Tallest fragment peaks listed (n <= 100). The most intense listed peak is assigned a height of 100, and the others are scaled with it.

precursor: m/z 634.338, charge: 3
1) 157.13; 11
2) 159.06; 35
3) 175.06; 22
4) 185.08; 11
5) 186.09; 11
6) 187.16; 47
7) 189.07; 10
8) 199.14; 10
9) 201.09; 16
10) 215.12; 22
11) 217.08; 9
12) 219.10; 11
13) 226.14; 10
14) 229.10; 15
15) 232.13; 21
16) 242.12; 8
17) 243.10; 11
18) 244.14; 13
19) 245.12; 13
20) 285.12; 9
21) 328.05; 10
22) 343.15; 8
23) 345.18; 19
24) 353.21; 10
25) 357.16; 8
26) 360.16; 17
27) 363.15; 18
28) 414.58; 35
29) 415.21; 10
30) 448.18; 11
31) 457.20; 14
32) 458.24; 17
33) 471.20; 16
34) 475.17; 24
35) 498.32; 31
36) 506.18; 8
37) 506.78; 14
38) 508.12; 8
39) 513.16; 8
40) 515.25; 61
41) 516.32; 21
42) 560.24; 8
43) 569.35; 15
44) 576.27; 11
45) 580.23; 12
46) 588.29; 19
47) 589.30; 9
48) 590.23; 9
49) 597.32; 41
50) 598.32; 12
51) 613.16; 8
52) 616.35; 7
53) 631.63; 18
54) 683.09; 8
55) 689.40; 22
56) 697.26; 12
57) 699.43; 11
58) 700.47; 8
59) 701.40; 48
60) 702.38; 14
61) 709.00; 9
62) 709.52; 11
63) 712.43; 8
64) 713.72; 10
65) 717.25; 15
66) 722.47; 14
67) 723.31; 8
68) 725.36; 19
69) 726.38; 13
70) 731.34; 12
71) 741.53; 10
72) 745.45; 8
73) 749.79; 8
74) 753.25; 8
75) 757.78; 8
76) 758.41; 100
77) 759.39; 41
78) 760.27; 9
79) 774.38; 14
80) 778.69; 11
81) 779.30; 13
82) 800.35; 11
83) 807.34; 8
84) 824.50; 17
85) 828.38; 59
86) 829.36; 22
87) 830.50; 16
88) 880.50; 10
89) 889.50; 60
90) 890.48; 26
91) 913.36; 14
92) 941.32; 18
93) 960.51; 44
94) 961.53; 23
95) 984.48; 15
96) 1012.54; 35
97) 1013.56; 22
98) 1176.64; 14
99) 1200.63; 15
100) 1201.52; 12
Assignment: RLGNGVQCLAMGWGLLGR (0.99)
Intensity explained: 54%
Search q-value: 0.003
Precursor neutral mass: 1899.992 Da
Residues the ladder does not order: R1-N4, G5-V6
Explained peaks: 157.13 y1-H2O, 159.06 immonium W, 175.06 y1, 215.12 y2-NH3, 232.13 y2, 242.12 a2, 345.18 y3, 363.15 b7++, 414.58 b8++, 458.24 y4, 471.20 b9++, 506.78 b10++, 515.25 y5, 516.32 y5 isotope, 569.35 a6, 597.32 b6, 598.32 b6 isotope, 701.40 y6, 722.47 b14++, 725.36 b7, 731.34 y14++, 758.41 y7, 759.39 y7 isotope, 828.38 b8, 829.36 b8 isotope, 889.50 y8, 890.48 y8 isotope, 960.51 y9, 961.53 y9 isotope, 1012.54 b10, 1013.56 b10 isotope, 1176.64 y11, 1200.63 b12, 1201.52 b12 isotope

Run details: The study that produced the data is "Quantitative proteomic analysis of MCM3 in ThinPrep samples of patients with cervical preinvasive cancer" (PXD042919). Biological source: Homo sapiens. Experimental condition: material: cervical cytology cells (ThinPrep liquid-based sample); method: Orbitrap Fusion Lumos, DDA. The proteins had been digested by trypsin. Expect fragment mass errors of up to 0.5 m/z.